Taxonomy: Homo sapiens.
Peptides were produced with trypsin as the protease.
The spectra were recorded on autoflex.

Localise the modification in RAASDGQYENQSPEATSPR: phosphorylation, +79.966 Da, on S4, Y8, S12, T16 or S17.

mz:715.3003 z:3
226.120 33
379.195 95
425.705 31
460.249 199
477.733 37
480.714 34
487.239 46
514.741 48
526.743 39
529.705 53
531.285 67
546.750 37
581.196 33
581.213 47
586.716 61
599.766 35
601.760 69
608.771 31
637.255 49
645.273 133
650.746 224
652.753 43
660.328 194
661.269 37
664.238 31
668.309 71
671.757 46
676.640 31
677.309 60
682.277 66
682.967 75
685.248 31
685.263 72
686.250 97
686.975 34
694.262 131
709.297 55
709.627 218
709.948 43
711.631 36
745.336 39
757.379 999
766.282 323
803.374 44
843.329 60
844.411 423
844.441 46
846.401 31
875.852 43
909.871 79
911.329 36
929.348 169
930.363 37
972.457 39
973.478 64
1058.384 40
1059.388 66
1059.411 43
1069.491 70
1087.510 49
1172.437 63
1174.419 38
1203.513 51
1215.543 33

b5 at 581.213 and b7 at 766.282 will fit S4 but will not fit Y8. Evidence: b11(2+) at 650.746, b7 at 766.282 and y8 at 844.411. Fits S4. Does not fit S12. A modification at S4 accounts for y7 at 757.379, b7 at 766.282 and y8 at 844.411, whereas one at T16 does not. The site is S4, that is, RAAS[Phospho]DGQYENQSPEATSPR.

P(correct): 99%
Identified fragments:
| m/z | ion |
|---|---|
| 757.379 | y7 |
| 844.411 | y8 |
| 766.282 | b7 |
| 650.746 | b11(2+) |
| 709.627 | p-NH3(3+) |
| 460.249 | y4 |
| 660.328 | y6 |
| 929.348 | b8 |
| 645.273 | b12-H3PO4(2+) |
| 694.262 | b12(2+) |
| 379.195 | y7(2+) |
| 685.263 | b12-H2O(2+) |
| 668.309 | b7-H3PO4 |
| 1069.491 | y10-NH3 |
| 601.760 | b11-H3PO4(2+) |
| 531.285 | y5 |
| 1172.437 | b10 |
| 586.716 | b10(2+) |
| 709.297 | p-H2O(3+) |
| 529.705 | b9(2+) |
| 581.213 | b5 |
| 1058.384 | b9 |
| 972.457 | y9 |
| 745.336 | y13-NH3(2+) |
| 477.733 | y9-H2O(2+) |
| 911.329 | b8-H2O |
| 599.766 | y11-NH3(2+) |
| 480.714 | b9-H3PO4(2+) |
| 1215.543 | y11 |